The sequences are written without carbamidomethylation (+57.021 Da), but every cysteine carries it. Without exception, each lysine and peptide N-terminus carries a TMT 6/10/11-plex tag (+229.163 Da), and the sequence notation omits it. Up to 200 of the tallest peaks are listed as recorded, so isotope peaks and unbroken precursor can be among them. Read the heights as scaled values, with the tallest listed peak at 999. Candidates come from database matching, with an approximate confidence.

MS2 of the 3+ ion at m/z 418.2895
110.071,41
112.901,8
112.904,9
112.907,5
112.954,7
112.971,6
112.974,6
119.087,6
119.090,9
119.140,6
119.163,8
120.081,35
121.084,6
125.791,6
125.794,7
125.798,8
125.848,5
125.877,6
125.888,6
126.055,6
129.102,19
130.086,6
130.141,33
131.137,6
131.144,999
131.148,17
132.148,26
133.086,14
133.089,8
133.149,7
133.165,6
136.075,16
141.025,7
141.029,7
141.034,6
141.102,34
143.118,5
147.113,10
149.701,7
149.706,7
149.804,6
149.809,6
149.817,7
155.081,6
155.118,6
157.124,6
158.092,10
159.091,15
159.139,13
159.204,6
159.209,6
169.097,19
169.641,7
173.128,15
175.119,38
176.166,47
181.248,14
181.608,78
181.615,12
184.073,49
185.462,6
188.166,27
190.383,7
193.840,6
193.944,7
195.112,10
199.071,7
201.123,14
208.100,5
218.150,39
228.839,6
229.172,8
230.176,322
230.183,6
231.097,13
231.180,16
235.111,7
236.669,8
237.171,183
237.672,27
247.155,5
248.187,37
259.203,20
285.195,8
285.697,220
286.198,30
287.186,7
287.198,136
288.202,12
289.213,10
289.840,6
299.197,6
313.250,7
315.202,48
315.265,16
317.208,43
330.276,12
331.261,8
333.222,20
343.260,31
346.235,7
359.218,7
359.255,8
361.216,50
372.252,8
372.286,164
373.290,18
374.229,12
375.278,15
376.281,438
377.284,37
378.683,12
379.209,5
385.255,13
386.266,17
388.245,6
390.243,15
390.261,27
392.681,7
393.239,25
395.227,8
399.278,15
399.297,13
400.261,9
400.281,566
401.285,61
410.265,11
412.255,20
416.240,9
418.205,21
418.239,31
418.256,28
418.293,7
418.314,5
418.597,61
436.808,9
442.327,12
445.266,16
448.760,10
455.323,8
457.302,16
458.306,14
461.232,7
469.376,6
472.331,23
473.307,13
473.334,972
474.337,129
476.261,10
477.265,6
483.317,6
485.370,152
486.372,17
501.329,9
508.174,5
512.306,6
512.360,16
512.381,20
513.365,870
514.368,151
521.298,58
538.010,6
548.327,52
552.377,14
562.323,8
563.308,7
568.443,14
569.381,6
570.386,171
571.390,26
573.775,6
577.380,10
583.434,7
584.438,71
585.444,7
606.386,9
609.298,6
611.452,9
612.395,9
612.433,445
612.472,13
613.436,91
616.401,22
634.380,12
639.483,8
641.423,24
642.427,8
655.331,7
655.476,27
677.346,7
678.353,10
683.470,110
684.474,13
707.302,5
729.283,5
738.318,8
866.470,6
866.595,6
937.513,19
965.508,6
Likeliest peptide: GLIVAPPK
Probability: 0.99
Next best: none in contention
PTMs: only the fixed ones
Theoretical neutral mass: 1251.8320 Da
Matched intensity: 72%
Bonds covered: 7 of 7
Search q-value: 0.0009
Source protein: Transcription termination factor Rho (rho, P0AG32)
Protein positions: 174-181
Taxon: Escherichia coli
Measured neutral mass: 1251.847 Da
Fragment matches: 131.144 -> reporter, 473.334 -> y2, 513.365 -> b3, 400.281 -> b2, 612.433 -> b4, 376.281 -> y1, 285.697 -> y3²⁺, 237.171 -> y2²⁺, 570.386 -> y3, 372.286 -> a2, 485.370 -> a3, 514.368 -> b3 M+1, 287.198 -> b1, 474.337 -> y2 M+1, 683.470 -> b5, 613.436 -> b4 M+1, 584.438 -> a4, 401.285 -> b2 M+1, 377.284 -> y1 M+1, 141.102 -> internal AP-CO, 130.141 -> reporter, 286.198 -> y3²⁺ M+1, 655.476 -> a5, 237.672 -> y2²⁺ M+1, 132.148 -> reporter M+1, 571.390 -> y3 M+1, 641.423 -> y4, 259.203 -> a1, 169.097 -> internal AP, 373.290 -> a2 M+1, 131.148 -> reporter, 486.372 -> a3 M+1, 552.377 -> y3-H2O, 684.474 -> b5 M+1, 288.202 -> b1 M+1, 642.427 -> y4 M+1, 285.195 -> y6³⁺, 359.255 -> y1-NH3, 455.323 -> y2-H2O, 133.149 -> reporter M+2, 585.444 -> a4 M+1, 131.137 -> reporter

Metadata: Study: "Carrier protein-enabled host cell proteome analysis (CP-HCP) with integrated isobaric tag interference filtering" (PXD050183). Sample from Escherichia coli. DH5-alpha E. coli grown in LB, lysed, trypsin-digested, TMT-labelled and multiplexed with varying carrier proteome and BSA; analysed on Orbitrap Fusion by data-dependent MS2 or SPS-MS3 with real-time search. Recorded for this sample: strain: DH5-alpha; material: cell lysate digest; medium: LB broth. The protease used was trypsin. Spectra were recorded on Orbitrap Fusion using HCD fragmentation.